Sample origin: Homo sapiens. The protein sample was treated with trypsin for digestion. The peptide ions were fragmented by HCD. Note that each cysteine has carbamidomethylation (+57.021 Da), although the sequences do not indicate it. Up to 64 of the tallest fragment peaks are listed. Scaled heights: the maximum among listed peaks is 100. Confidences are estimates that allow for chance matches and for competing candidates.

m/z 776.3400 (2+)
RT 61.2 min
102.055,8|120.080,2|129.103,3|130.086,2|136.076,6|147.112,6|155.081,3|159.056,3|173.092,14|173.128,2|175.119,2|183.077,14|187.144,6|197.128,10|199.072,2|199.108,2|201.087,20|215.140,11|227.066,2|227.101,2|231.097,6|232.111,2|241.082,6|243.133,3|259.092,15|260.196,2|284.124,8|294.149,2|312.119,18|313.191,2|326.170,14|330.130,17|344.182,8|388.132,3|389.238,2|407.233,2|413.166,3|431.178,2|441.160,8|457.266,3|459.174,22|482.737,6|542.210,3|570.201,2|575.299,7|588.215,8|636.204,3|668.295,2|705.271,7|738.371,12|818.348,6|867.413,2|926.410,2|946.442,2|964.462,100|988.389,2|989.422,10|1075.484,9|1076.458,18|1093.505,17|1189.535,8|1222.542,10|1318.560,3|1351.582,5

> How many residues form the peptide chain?
13 residues in total.

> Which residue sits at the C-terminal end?
The residue is lysine (K).

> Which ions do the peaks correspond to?
964.462 = y8; 459.174 = b4; 201.087 = b2; 1076.458 = y9-NH3; 312.119 = b3-H2O; 1093.505 = y9; 330.130 = b3; 259.092 = int. EE; 183.077 = b2-H2O; 173.092 = a2; 738.371 = y6; 215.140 = int. EI-CO; 1222.542 = y10; 1075.484 = y9-H2O; 588.215 = b5; 102.055 = imm(E); 441.160 = b4-H2O; 705.271 = int. PEYGEE; 575.299 = y5; 482.737 = y8²⁺; 231.097 = int. EE-CO; 136.076 = imm(Y); 241.082 = int. EE-H2O; 147.112 = y1; 1351.582 = y11; 388.132 = int. EEE; 129.103 = y1-H2O; 243.133 = int. EI; 130.086 = y1-NH3; 431.178 = a4; 227.101 = int. EP; 867.413 = y7; 570.201 = b5-H2O; 199.108 = int. EP-CO; 946.442 = y8-H2O; 260.196 = y2; 389.238 = y3

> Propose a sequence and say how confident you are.
(ac)-ASEEEPEYGEEIK 0.99

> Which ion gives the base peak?
At m/z 964.462: y8, corresponding to the last 8 residues (PEYGEEIK), charge 1+.